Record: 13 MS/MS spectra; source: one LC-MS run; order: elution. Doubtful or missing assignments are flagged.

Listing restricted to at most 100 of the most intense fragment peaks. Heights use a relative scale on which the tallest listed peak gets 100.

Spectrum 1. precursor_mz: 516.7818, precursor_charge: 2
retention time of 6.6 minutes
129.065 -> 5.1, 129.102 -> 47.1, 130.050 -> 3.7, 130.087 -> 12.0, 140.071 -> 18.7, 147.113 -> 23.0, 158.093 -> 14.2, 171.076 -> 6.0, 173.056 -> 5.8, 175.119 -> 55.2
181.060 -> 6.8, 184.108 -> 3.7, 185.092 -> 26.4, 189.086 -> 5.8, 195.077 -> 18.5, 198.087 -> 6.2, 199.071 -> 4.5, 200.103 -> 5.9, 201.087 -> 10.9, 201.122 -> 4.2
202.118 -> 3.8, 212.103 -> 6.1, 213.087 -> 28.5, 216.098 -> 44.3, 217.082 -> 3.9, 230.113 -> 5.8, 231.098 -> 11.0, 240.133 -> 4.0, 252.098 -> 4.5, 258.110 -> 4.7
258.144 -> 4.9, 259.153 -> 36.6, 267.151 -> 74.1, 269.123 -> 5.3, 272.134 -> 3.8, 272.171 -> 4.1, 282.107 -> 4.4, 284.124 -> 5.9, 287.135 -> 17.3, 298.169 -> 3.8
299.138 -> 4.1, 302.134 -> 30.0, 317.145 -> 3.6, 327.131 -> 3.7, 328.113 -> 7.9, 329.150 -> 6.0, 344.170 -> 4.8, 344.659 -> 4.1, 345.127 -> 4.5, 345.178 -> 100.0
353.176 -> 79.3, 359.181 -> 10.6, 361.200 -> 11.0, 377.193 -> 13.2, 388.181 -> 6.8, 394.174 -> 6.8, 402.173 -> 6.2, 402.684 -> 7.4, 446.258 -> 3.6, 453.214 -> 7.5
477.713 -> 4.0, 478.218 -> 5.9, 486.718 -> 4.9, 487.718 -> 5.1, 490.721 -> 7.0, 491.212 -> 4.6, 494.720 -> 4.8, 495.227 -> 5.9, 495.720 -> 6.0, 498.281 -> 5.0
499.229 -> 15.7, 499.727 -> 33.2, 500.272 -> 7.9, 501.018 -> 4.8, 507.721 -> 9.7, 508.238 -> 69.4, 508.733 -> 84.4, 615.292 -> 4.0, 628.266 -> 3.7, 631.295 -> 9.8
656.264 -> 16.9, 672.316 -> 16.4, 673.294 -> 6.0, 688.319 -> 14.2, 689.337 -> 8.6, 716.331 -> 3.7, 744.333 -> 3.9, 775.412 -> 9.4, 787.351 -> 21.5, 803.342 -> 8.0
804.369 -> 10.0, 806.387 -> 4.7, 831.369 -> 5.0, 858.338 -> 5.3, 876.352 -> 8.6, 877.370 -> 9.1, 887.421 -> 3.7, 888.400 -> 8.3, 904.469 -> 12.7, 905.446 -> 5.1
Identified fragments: 147.113 [y1], 446.258 [y4], 775.412 [y7], 904.469 [y8], 258.144 [b2], 129.102 [y1-H2O], 130.087 [y1-NH3], 887.421 [y8-NH3], 240.133 [b2-H2O]
Sequence: KEETVEAVK (confidence 90%)
Explained intensity: 9%

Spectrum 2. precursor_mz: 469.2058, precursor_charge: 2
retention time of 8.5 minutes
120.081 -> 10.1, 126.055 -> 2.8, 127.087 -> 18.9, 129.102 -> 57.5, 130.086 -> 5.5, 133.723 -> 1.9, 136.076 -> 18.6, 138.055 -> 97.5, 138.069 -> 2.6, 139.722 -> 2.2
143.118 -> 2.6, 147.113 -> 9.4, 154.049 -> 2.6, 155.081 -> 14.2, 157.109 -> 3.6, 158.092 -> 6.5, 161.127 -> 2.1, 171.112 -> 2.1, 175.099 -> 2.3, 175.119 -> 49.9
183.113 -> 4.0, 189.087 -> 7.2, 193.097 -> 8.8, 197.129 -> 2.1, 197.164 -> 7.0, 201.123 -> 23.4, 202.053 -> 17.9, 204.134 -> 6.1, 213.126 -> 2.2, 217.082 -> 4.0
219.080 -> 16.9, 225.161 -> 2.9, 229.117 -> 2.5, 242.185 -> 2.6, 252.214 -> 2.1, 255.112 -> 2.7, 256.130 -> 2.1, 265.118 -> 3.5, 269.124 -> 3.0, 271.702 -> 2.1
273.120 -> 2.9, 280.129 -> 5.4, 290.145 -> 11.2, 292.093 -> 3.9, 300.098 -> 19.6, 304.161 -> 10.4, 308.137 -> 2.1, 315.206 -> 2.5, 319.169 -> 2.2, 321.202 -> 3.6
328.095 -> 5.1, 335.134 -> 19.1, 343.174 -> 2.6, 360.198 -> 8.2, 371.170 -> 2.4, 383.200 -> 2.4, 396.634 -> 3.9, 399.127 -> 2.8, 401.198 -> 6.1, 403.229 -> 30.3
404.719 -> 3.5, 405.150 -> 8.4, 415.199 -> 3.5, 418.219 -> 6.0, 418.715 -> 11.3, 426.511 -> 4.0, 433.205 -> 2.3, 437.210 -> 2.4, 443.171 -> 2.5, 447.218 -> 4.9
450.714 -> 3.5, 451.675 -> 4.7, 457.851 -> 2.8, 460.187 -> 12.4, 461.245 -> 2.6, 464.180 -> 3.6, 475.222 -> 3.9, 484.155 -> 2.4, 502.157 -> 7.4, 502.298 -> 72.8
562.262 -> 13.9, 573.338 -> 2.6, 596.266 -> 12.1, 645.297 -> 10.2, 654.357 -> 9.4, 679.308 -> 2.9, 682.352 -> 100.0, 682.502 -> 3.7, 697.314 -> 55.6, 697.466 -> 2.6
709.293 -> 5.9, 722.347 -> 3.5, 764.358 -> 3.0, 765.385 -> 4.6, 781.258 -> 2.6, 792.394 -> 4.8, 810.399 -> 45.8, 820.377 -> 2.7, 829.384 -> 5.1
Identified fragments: 175.119 [y1], 360.198 [y3], 475.222 [y4], 562.262 [y5], 709.293 [y6], 229.117 [b2], 157.109 [y1-H2O], 158.092 [y1-NH3], 343.174 [y3-NH3], 273.120 [y5-NH3++], 645.297 [y6-CH4SO], 201.123 [a2]
Sequence: DLM(ox)SDANR (confidence 90%)
Explained intensity: 13%

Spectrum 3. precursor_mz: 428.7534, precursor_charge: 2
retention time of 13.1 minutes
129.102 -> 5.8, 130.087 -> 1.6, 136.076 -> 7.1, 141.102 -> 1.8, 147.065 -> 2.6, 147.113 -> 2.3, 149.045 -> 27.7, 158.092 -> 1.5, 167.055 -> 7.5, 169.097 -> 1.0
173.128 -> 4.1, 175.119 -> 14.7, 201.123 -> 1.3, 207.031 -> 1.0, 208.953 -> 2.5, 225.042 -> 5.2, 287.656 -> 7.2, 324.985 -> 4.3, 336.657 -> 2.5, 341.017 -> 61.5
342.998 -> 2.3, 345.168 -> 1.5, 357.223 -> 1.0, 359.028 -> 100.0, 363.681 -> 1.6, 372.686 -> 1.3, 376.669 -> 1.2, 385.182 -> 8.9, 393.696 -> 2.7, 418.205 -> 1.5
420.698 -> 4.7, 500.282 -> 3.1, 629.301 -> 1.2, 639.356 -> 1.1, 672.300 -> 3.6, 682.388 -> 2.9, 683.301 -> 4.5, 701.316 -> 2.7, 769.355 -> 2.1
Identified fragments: 175.119 [y1], 500.282 [y4], 201.123 [b2], 357.223 [b3], 682.388 [b6], 158.092 [y1-NH3], 639.356 [y5-NH3], 173.128 [a2]
Sequence: SIRPLDR (confidence 65%)

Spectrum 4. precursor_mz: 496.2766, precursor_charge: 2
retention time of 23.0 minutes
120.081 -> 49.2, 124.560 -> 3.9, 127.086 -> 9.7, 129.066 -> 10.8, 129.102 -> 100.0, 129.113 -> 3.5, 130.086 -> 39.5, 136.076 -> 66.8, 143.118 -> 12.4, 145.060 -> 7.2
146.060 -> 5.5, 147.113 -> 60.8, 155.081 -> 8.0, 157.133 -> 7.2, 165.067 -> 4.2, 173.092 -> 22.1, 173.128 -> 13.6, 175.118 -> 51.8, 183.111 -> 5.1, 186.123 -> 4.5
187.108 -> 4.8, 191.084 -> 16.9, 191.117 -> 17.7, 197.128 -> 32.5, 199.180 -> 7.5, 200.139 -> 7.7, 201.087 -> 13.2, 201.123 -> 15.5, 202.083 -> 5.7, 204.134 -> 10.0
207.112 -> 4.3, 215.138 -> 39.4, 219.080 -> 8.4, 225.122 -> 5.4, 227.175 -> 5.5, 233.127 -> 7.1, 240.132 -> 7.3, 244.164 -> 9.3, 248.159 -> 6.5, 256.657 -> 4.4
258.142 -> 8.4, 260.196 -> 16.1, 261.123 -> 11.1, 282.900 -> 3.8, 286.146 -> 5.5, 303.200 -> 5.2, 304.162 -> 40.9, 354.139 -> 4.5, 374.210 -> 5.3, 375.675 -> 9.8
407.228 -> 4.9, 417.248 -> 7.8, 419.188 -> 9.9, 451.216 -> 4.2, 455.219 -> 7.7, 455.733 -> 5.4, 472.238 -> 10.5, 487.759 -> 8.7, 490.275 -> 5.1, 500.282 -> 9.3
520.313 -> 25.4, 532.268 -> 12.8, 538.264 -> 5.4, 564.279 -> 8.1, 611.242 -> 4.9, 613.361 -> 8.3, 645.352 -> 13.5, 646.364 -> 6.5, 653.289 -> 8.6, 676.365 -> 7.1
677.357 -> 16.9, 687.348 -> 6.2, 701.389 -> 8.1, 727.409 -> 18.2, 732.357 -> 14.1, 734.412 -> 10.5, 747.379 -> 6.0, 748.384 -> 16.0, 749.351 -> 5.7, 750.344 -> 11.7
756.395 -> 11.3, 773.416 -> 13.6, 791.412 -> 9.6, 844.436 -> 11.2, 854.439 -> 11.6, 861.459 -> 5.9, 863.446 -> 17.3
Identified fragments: 147.113 [y1], 260.196 [y2], 520.313 [y4], 734.412 [y6], 863.446 [y7], 258.142 [b2], 472.238 [b4], 732.357 [b6], 129.102 [y1-H2O], 130.086 [y1-NH3], 240.132 [b2-H2O], 455.219 [b4-NH3], 487.759 [precursor-NH3++], 374.210 [internal PYI], 136.076 [immonium Y]
Sequence: KEDVPYIK (confidence 95%)
Explained intensity: 33%

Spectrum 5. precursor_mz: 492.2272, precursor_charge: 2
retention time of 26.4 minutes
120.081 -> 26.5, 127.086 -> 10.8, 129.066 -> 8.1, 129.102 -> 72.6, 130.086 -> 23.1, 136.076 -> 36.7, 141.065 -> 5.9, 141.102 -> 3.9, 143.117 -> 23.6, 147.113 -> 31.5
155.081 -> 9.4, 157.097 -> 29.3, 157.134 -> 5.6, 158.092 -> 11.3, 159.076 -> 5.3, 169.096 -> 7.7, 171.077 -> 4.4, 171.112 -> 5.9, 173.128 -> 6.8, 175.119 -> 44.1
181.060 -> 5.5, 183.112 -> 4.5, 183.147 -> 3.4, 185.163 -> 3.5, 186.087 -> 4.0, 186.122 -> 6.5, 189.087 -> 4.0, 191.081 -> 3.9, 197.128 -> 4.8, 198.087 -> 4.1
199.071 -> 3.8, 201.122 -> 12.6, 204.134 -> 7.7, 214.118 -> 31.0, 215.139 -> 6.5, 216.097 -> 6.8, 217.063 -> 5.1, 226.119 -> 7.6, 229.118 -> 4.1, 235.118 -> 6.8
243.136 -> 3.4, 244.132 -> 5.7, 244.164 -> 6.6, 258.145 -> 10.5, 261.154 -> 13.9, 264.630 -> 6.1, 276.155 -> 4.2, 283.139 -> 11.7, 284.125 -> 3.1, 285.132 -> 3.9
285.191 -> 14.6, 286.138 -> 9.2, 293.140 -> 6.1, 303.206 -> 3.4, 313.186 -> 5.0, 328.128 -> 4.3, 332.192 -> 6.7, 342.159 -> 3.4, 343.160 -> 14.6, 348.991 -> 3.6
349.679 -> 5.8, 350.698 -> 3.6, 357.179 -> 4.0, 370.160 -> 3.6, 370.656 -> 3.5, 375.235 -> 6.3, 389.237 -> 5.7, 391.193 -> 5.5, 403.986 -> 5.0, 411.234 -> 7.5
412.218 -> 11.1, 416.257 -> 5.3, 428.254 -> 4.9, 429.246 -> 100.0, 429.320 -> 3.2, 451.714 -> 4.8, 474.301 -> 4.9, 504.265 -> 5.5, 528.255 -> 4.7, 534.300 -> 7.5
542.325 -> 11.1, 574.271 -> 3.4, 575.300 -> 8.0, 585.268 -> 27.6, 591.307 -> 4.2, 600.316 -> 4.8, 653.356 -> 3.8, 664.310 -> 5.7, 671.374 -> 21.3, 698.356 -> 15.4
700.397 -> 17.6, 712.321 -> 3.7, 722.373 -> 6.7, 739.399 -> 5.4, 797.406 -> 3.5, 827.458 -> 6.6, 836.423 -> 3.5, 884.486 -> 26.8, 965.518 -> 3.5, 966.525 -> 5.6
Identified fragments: 147.113 [y1], 276.155 [y2], 389.237 [y3], 504.265 [y4], 575.300 [y5], 722.373 [y6], 836.423 [y7], 129.102 [y1-H2O], 130.086 [y1-NH3], 258.145 [y2-H2O], 198.087 [b2-CH4SO], 120.081 [immonium F]
Sequence: M(ox)NFADIEK (confidence 90%)
Explained intensity: 19%
Further peaks fit a co-eluting peptide: VGGVEIPANK, 2+, precursor 492.28. Ions: 157.097 [b2], 214.118 [b3], 261.154 [y2], 313.186 [b4], 332.192 [y3], 429.246 [y4], 542.325 [y5], 671.374 [y6], 827.458 [y8], 884.486 [y9]

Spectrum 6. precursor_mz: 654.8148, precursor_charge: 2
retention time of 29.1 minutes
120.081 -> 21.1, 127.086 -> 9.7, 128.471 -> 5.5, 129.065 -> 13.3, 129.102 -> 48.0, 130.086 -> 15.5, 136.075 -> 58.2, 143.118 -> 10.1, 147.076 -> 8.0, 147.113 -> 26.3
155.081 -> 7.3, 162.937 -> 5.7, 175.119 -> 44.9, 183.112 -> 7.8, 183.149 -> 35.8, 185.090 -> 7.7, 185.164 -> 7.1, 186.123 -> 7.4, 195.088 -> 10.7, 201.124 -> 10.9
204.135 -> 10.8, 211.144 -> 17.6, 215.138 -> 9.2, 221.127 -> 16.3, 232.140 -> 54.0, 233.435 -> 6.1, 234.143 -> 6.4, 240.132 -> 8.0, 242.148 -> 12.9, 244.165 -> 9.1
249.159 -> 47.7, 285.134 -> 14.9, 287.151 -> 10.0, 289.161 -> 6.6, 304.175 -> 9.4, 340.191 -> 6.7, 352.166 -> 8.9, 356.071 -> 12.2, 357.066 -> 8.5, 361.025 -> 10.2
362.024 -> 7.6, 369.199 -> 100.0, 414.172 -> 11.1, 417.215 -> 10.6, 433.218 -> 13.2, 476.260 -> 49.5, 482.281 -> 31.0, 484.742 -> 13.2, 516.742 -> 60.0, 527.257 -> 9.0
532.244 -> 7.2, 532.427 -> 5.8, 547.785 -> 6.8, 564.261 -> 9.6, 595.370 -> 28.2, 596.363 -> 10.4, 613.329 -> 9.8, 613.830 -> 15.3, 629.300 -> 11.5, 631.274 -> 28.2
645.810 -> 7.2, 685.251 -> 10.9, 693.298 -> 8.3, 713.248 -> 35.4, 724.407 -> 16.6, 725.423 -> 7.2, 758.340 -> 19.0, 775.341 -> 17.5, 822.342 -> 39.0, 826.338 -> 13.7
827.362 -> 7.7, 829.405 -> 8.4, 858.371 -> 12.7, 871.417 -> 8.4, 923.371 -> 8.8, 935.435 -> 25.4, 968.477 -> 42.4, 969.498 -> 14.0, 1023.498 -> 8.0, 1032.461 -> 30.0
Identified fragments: 175.119 [y1], 289.161 [y2], 417.215 [y3], 564.261 [y4], 693.298 [y5], 822.342 [y6], 935.435 [y7], 1032.461 [y8], 516.742 [y8++], 629.300 [y5-CH4SO], 758.340 [y6-CH4SO], 968.477 [y8-CH4SO], 484.742 [y8-CH4SO++], 249.159 [a2], 645.810 [precursor-H2O++], 136.075 [immonium Y]
Sequence: YIPLEEM(ox)QNR (confidence 99%)
Explained intensity: 30%

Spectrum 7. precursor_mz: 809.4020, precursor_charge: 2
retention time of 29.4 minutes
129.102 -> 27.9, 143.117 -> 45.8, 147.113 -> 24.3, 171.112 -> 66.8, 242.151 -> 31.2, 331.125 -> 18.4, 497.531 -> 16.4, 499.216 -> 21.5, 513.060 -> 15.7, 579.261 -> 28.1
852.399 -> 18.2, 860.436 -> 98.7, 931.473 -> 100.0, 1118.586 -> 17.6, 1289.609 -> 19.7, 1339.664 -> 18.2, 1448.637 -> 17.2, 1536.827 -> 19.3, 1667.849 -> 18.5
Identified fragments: 147.113 [y1], 579.261 [y5], 860.436 [y8], 931.473 [y9], 1289.609 [y13], 171.112 [b2], 242.151 [b3], 129.102 [y1-H2O], 143.117 [a2], 331.125 [internal ASGD]
Sequence: AVASGDSVAPAISEESK (confidence 90%)
Explained intensity: 74%

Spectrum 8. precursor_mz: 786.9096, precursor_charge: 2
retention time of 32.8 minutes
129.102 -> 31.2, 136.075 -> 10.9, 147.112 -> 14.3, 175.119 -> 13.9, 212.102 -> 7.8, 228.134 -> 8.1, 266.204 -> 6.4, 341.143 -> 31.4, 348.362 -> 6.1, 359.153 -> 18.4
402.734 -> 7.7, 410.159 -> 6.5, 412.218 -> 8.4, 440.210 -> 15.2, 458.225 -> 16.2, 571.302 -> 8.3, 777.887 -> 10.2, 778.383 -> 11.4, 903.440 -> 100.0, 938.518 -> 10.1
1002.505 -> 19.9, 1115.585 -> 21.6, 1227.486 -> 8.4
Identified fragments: 147.112 [y1], 903.440 [y8], 1002.505 [y9], 1115.585 [y10], 359.153 [b3], 458.225 [b4], 571.302 [b5], 129.102 [y1-H2O], 341.143 [b3-H2O], 440.210 [b4-H2O], 777.887 [precursor-H2O++], 778.383 [precursor-NH3++], 212.102 [internal PN], 228.134 [internal QV]
Sequence: ETQVLVPNSETVEK (confidence 90%)
Explained intensity: 80%

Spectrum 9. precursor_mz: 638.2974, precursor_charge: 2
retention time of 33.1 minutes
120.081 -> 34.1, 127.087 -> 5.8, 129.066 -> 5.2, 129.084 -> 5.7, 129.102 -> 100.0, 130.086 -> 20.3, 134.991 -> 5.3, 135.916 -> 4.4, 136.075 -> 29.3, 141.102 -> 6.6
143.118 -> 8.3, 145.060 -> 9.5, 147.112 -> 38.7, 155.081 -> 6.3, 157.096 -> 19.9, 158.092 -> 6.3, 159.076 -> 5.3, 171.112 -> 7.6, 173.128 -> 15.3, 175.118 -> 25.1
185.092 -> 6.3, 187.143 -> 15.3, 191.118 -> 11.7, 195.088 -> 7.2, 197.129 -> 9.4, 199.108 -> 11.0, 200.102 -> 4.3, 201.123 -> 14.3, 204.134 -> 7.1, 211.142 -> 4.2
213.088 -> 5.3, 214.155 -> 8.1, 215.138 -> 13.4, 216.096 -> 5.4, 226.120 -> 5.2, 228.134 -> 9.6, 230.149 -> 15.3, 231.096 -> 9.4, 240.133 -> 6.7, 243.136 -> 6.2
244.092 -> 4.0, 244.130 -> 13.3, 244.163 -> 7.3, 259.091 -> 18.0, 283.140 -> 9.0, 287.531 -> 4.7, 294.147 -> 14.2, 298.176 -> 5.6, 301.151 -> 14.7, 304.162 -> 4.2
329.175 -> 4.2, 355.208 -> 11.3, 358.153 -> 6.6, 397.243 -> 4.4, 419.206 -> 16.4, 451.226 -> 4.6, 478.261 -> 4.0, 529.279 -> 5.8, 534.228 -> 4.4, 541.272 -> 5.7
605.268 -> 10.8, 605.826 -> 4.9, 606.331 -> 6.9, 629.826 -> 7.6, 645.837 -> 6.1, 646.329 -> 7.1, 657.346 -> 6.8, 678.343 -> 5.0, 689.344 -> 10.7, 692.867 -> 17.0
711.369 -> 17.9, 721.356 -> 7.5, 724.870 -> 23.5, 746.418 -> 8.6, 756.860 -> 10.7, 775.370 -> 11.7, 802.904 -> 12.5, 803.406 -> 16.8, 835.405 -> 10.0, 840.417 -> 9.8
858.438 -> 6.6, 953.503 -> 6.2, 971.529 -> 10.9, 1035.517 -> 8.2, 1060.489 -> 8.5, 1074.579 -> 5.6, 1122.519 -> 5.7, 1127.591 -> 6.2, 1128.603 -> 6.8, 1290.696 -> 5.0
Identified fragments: 175.118 [y1], 419.206 [y3], 534.228 [y4], 605.268 [y5], 775.370 [y7], 259.091 [b2], 158.092 [y1-NH3], 355.208 [y3-CH4SO], 541.272 [y5-CH4SO], 711.369 [y7-CH4SO], 840.417 [y8-CH4SO], 953.503 [y9-CH4SO], 231.096 [a2]
Sequence: EELEGLADPM(ox)R (confidence 90%)
Explained intensity: 16%

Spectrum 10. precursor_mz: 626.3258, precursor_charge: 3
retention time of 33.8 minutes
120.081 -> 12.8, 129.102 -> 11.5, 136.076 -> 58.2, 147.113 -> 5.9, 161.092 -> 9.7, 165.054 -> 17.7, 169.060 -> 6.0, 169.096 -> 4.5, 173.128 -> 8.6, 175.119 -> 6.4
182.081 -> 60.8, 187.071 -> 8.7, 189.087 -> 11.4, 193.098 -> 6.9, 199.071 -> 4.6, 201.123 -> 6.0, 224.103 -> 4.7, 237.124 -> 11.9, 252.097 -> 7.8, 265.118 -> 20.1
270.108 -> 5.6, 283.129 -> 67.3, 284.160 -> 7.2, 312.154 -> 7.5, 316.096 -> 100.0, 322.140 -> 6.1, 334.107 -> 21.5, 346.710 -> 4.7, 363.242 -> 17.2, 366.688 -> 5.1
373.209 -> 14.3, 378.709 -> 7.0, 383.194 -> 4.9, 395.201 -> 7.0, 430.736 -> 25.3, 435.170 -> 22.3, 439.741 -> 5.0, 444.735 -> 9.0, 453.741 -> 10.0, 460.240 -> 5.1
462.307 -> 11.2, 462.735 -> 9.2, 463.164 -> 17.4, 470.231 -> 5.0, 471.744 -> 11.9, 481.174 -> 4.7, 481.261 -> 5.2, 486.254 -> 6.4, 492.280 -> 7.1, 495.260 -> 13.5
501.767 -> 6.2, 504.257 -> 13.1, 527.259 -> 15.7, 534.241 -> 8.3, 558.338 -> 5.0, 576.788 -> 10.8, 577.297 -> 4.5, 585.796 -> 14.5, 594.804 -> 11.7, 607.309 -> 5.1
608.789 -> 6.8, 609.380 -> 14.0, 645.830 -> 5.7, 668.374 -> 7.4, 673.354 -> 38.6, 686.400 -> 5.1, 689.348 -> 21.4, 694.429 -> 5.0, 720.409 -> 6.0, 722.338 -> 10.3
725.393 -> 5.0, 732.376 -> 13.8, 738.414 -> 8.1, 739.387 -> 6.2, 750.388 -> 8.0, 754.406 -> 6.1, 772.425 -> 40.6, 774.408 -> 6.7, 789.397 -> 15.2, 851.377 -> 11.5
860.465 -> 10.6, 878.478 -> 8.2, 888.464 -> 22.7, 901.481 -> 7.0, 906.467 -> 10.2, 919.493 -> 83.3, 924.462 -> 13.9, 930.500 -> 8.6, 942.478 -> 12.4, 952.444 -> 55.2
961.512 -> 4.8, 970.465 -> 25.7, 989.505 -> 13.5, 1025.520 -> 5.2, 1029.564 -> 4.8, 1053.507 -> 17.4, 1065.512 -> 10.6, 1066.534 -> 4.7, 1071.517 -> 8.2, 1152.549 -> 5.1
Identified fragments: 175.119 [y1], 558.338 [y5], 930.500 [y8], 1029.564 [y9], 645.830 [y12++], 689.348 [y13++], 774.408 [y15++], 199.071 [b2-H2O], 312.154 [b3-H2O], 383.194 [b4-H2O], 189.087 [a2]
Sequence: ESLAVSSSSVEDKGNVLR (confidence 90%)
Explained intensity: 6%

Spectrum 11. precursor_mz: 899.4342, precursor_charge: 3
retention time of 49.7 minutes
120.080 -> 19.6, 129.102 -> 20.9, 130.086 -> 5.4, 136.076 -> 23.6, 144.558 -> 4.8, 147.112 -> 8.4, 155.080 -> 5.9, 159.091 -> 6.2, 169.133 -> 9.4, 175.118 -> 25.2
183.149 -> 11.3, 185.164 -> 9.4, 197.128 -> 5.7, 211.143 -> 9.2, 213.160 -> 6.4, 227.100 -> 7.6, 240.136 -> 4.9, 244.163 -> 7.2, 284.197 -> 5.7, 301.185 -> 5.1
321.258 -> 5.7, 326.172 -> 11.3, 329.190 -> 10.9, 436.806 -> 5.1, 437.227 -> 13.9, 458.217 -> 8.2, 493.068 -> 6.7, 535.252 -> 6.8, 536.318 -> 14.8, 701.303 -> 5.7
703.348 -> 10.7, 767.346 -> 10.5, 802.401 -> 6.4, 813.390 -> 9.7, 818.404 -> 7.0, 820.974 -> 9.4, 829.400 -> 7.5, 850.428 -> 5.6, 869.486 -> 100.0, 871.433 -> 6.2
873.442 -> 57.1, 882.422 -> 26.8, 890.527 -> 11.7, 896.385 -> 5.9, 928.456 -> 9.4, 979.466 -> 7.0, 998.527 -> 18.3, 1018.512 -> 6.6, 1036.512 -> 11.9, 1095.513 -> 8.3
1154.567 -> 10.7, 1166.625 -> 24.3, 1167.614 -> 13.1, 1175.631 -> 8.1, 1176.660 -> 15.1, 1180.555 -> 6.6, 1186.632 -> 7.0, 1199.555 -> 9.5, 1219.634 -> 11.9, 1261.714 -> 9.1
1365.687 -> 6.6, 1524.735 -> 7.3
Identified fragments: 175.118 [y1], 535.252 [y5], 873.442 [y8], 437.227 [y8++], 1036.512 [y9], 1199.555 [y10], 1524.735 [y13], 458.217 [b4], 1018.512 [y9-H2O], 1154.567 [b11-H2O], 1365.687 [b13-NH3], 301.185 [a3], 326.172 [internal PLD], 136.076 [immonium Y]
Sequence: LSQEINPM(ox)VGSPLDYYPLQSSGER (confidence 90%)
Explained intensity: 27%

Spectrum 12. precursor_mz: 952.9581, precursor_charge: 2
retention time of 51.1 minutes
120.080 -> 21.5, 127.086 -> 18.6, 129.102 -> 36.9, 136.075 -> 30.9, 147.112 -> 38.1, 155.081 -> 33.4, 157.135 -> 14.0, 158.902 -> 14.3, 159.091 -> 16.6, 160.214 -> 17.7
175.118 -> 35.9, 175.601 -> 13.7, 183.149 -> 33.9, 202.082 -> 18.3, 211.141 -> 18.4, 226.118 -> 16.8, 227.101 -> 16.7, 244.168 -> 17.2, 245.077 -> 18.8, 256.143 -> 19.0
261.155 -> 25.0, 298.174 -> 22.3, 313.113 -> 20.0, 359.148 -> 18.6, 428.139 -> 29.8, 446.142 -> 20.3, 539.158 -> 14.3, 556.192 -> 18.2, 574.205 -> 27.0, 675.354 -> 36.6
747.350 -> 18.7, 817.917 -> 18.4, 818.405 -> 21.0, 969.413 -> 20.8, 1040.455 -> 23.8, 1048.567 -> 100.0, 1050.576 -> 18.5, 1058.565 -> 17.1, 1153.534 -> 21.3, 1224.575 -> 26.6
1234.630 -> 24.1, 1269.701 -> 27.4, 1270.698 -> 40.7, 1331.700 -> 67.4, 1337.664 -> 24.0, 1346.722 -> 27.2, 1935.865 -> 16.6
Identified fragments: 147.112 [y1], 261.155 [y2], 1048.567 [y9], 1234.630 [y10], 1331.700 [y11], 245.077 [b2], 574.205 [b5], 129.102 [y1-H2O], 428.139 [b4-H2O], 556.192 [b5-H2O], 136.075 [immonium Y], 159.091 [immonium W]
Sequence: EDSNQPWPYLTEALNK (confidence 90%)
Explained intensity: 36%

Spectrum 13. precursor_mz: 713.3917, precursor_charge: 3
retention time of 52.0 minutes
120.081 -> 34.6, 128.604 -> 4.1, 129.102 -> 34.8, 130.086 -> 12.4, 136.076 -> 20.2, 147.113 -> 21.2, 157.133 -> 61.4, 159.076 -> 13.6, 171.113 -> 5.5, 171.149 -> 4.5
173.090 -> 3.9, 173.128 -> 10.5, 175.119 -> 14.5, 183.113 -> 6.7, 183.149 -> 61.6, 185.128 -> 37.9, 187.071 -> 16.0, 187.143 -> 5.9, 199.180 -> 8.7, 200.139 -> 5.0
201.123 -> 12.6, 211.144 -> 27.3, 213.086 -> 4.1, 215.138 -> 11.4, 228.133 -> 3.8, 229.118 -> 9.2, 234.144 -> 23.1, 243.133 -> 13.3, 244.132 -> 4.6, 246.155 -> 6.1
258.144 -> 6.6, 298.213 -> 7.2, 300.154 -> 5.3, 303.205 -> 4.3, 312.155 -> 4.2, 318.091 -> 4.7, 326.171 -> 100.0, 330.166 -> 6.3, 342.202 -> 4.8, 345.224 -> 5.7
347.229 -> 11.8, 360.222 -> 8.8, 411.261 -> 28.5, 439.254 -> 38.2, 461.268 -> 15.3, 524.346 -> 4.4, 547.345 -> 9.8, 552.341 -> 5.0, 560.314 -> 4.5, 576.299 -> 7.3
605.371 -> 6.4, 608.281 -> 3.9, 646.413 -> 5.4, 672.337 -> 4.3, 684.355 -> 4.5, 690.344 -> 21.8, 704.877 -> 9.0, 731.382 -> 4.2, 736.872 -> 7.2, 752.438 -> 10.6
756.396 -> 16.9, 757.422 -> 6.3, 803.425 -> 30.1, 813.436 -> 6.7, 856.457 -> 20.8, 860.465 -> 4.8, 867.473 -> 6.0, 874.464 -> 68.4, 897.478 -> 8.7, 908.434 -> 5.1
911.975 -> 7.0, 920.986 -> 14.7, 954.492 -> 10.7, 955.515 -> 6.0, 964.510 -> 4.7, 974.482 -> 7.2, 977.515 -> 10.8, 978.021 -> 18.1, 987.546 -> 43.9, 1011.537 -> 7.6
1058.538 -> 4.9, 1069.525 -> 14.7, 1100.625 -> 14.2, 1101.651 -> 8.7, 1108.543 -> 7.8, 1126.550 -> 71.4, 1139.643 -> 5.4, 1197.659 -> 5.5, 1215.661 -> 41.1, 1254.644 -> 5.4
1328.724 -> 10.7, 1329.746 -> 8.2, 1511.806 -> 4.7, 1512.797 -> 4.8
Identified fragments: 147.113 [y1], 234.144 [y2], 347.229 [y3], 547.345 [y5], 646.413 [y6], 1011.537 [y9], 1139.643 [y10], 1254.644 [y11], 1511.806 [y14], 756.396 [y14++], 856.457 [y16++], 920.986 [y17++], 977.515 [y18++], 185.128 [b2], 298.213 [b3], 129.102 [y1-H2O], 130.086 [y1-NH3], 911.975 [y17-H2O++], 157.133 [a2], 258.144 [internal SIG], 312.155 [internal IES-H2O], 330.166 [internal IES], 136.076 [immonium Y], 978.021 [y18++ M+1], 1512.797 [y14 M+1]
Sequence: ALIESIGSLDKDSYVSLLSK (confidence 99%)
Explained intensity: 28%
Further peaks fit a co-eluting peptide: DAIGDSDFFLVAR, 2+, precursor 713.35. Ions: 175.119 [y1], 187.071 [b2], 246.155 [y2], 300.154 [b3], 345.224 [y3], 867.473 [y7], 1069.525 [y9], 1126.550 [y10]

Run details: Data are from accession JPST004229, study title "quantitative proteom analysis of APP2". The sample originates from Arabidopsis thaliana. The digestion used trypsin. The instrument was Orbitrap Exploris 480, and the fragmentation method was HCD.